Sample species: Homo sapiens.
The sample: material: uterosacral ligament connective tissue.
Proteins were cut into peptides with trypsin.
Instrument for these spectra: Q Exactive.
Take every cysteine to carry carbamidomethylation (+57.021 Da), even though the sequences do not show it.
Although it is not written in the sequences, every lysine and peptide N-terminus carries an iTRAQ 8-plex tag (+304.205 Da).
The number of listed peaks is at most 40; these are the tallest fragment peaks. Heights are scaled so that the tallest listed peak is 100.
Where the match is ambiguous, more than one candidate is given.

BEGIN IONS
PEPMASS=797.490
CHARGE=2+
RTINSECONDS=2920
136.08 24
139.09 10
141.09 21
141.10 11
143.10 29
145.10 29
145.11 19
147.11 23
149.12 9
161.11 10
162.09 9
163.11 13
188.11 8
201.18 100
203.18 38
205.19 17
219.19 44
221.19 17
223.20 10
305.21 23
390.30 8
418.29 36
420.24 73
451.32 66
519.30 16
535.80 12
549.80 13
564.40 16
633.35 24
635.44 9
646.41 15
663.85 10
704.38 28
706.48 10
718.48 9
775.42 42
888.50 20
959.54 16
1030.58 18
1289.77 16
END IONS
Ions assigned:
- 451.32: y1 +K
- 564.40: y2 +I
- 635.44: y3 +A
- 706.48: y4 +A
- 420.24: b1 +D
- 519.30: b2 +V
- 633.35: b3 +N
- 704.38: b4 +A
- 775.42: b5 +A
- 888.50: b6 +I
- 959.54: b7 +A
- 1030.58: b8 +A
- 305.21: cleaved tag
First choice: DVNAAIAAIK (99%)
PTMs: only the fixed ones
Chemical formula: C57[13C]14H124N18[15N]2O20
Share of listed intensity explained: 39%
Cleavages seen: 9 of 9
From protein: Tubulin alpha-4A chain (TUBA4A, P68366)
Protein's organism: Homo sapiens